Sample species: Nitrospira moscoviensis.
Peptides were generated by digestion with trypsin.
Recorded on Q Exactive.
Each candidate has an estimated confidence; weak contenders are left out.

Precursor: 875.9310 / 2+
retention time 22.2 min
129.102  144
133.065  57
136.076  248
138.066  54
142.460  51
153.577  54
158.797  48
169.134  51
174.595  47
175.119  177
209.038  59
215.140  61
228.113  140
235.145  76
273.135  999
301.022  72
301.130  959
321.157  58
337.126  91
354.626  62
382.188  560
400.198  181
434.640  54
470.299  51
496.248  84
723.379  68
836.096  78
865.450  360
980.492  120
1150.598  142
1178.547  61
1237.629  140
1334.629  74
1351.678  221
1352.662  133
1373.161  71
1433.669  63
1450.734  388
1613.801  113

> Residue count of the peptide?
It has 16 residues.

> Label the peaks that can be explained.
y1 +R 175.119; y4 +GTY 496.248; y6 +LN 723.379; y8 +AA 865.450; y9 +D 980.492; y11 +GI 1150.598; y12 +S 1237.629; y13 +N 1351.678; y14 +V 1450.734; y15 +Y 1613.801; b2 +HY 301.130; b3 +V 400.198; y2-NH3 321.157; y13-NH3 1334.629; b3-H2O 382.188; a2 273.135; Imm-Y 136.076

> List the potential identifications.
HYVNSGIDAALNGTYR
Probability correct: 0.99

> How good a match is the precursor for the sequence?
The mass error is +2.3 ppm, as the calculated m/z is 875.9290.